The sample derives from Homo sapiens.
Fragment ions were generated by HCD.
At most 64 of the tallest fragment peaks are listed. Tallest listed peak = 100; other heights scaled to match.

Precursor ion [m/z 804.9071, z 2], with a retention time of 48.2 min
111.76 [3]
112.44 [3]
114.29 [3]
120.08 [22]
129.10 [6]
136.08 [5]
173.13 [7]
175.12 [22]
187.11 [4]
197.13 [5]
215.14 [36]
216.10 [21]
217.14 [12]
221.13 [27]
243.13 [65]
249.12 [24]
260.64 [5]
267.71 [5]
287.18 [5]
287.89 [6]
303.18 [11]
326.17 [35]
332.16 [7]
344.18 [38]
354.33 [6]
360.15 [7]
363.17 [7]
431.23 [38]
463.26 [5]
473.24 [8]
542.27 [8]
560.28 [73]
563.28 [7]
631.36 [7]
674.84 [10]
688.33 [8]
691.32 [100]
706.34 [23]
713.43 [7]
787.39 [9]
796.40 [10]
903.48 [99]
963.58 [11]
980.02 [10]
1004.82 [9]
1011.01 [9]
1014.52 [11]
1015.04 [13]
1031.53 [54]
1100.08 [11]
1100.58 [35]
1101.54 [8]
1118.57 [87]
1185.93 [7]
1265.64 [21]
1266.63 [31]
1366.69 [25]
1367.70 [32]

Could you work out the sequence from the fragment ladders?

For the precursor at m/z 804.9071 in charge state 2+, the neutral mass is 1607.800 Da.

Here is the y series, read from the C-terminus and starting from water plus a proton (19.018):
y1 175.12: +156.10 = R
y2 303.18: +128.06 = Q
y3 431.23: +128.05 = Q
y4 560.28: +129.05 = E
y5 691.32: +131.04 = M
y7 903.48: +212.16 = a gap that fits L/I + V (order open)
y8 1031.53: +128.05 = Q
y9 1118.57: +87.04 = S
y10 1265.64: +147.07 = F
y11 1366.69: +101.05 = T
Last y ion to whole peptide (MH+): 242.12 = a gap that fits E + L/I, or N + Q (order open)

b series | from N-terminus | start H+ (1.007):
b2 243.13: +242.12 = a gap that fits E + L/I, or K + N (order open)
b3 344.18: +101.05 = T
b 706.34: +362.16 = an unread stretch

Reading, N- to C-terminus: (242.12 Da)TFSQ(212.16 Da)MEQQR (unresolved stretches are given as masses).

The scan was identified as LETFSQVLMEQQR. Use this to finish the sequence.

242.12: LE, 242.127 by calculation
212.16: VL, 212.152 by calculation
Total: 1607.798 Da calculated, 1607.800 Da from the precursor.

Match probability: 0.99
Fragment matches: immonium F = 120.08 | y1+ = 175.12 | a2+ = 215.14 | int. SQ = 216.10 | int. TF-CO = 221.13 | b2+ = 243.13 | int. TF = 249.12 | y2+ = 303.18 | b3-H2O+ = 326.17 | b3+ = 344.18 | int. FSQ = 363.17 | y3+ = 431.23 | b4-H2O+ = 473.24 | y4-H2O+ = 542.27 | y4+ = 560.28 | y11-H2O++ = 674.84 | b6-H2O+ = 688.33 | y5+ = 691.32 | b6+ = 706.34 | b7-H2O+ = 787.39 | precursor-NH3++ = 796.40 | y7+ = 903.48 | y8-NH3+ = 1014.52 | y8+ = 1031.53 | y9-NH3+ = 1101.54 | y9+ = 1118.57 | y10+ = 1265.64 | y11+ = 1366.69 | y11+ isotope = 1367.70